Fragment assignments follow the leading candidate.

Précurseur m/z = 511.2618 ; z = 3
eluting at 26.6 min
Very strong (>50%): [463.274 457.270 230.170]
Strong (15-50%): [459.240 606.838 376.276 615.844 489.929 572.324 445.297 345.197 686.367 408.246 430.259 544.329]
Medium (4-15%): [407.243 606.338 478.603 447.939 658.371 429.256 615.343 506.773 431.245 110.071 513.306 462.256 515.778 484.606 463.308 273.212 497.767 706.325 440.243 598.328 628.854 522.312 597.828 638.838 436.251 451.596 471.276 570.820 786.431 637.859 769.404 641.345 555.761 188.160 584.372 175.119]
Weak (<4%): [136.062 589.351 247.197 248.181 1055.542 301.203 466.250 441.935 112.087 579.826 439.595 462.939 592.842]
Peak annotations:
376.276,y1
345.197,b1
459.240,b2
572.324,b3
686.367,b4
445.297,y2-H3PO4
301.203,y3-H3PO4++
769.404,b5-CH4SO
431.245,a2
544.329,a3
658.371,a4
478.603,precursor-H3PO4+++
489.929,precursor-CH4SO+++
112.087,Imm-R-NH3
230.170,cleaved tag
Best hit: (tmt)-DNINM(ox)RS(ph)K(tmt)
How sure: confident
Modifications: a TMT 6/10/11-plex tag on the N-terminus, oxidation on M5, phosphorylation on S7 and a TMT 6/10/11-plex tag on K8; Molecular formula: C54[13C]8H109N16[15N]2O22PS; Calculated mass: 1530.7631 Da; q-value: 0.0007; Species: Plasmodium falciparum; Order not fixed by the main ion series: M5-S7

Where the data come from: Origin (species): Plasmodium falciparum 3D7. Protein cleavage by trypsin. Mass spectrometer Orbitrap Eclipse, fragmentation HCD.